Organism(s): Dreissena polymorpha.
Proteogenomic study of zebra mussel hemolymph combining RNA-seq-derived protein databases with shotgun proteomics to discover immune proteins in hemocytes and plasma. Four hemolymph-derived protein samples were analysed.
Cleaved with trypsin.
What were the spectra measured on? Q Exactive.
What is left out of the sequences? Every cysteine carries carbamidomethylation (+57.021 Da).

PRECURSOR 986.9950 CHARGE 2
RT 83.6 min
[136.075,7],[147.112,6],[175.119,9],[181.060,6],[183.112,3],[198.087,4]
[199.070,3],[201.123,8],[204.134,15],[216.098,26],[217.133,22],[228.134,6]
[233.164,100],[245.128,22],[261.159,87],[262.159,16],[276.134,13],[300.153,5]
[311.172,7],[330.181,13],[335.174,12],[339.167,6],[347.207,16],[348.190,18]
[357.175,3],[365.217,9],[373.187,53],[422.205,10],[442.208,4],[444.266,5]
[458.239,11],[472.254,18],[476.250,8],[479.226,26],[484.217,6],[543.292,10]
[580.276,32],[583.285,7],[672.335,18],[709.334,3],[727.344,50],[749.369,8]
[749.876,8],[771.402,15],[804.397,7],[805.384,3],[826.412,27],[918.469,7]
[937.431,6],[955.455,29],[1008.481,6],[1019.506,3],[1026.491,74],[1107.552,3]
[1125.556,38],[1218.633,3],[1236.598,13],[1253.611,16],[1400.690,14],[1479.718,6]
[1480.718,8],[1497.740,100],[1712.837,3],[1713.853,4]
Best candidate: FLSQPFQVAEVFTGSMGK (high)
Backbone bonds with an ion: 16 of 17
Measured neutral mass: 1971.975 Da
Marked peaks: 147.112 = y1; 183.112 = LS-H2O internal; 198.087 = SQ-H2O internal; 201.123 = LS internal; 204.134 = y2; 216.098 = SQ internal; 217.133 = PF-CO internal; 228.134 = QV internal; 233.164 = a2; 245.128 = PF internal; 261.159 = b2; 276.134 = FQ internal; 300.153 = VAE internal; 330.181 = b3-H2O; 335.174 = y3; 348.190 = b3; 373.187 = QPF internal; 422.205 = y4; 458.239 = b4-H2O; 472.254 = PFQV internal; 476.250 = b4; 479.226 = y5; 543.292 = PFQVA internal; 580.276 = y6; 672.335 = PFQVAE internal; 709.334 = y7-H2O; 727.344 = y7; 749.369 = y14^2; 749.876 = y14^2+i; 804.397 = y15-H2O^2; 826.412 = y8; 937.431 = y9-H2O; 955.455 = y9; 1008.481 = y10-H2O; 1026.491 = y10; 1107.552 = y11-H2O; 1125.556 = y11; 1236.598 = y12-NH3; 1253.611 = y12; 1400.690 = y13; 1479.718 = y14-H2O; 1480.718 = y14-NH3; 1497.740 = y14; 1712.837 = y16; 1713.853 = y16+i